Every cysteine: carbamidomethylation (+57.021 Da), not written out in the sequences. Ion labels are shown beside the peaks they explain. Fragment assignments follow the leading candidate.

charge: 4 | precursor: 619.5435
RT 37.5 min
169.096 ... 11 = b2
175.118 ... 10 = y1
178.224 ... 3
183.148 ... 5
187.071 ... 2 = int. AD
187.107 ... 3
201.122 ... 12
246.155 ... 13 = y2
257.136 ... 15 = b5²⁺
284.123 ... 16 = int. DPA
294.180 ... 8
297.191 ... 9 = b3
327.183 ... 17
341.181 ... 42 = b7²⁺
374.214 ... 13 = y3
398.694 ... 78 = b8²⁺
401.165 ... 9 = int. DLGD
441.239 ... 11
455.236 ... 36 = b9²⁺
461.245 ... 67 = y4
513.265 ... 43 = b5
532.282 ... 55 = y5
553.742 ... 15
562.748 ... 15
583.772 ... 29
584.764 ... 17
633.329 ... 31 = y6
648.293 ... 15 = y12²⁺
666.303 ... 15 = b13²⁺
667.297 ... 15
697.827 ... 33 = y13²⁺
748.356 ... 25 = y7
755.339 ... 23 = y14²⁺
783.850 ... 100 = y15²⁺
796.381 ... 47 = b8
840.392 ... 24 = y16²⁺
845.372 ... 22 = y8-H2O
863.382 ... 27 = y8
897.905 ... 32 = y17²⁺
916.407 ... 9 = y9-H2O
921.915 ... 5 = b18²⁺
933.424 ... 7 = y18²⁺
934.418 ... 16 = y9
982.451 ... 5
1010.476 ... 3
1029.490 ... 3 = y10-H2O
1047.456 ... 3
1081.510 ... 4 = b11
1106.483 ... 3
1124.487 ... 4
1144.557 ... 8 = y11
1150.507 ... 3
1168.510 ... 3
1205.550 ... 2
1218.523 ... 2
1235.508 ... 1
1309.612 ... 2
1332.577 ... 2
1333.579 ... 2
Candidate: PAKTDPADLGDVEPLADDTASQAR and a sodium ion in place of a proton (+21.982 Da), position not fixed by the fragments - 90%
Protein match: Uncharacterized protein (MSMEI_5730, I7GFU6)
Observed mass: 2474.145 Da

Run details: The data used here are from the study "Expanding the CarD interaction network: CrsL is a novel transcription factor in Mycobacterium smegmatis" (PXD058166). Sample origin: Mycolicibacterium smegmatis. Sample conditions: material: cells; genotype: CarD-FLAG; treatment: anhydrotetracycline induction; dose: 1 ng/mL anhydrotetracycline; time: exponential phase (6 h); medium: Middlebrook 7H9 with 0.2% glycerol and 0.05% Tween 80; extract: anti-FLAG immunoprecipitation eluate. Digestion enzyme: trypsin. These are HCD spectra acquired on Orbitrap Fusion Lumos.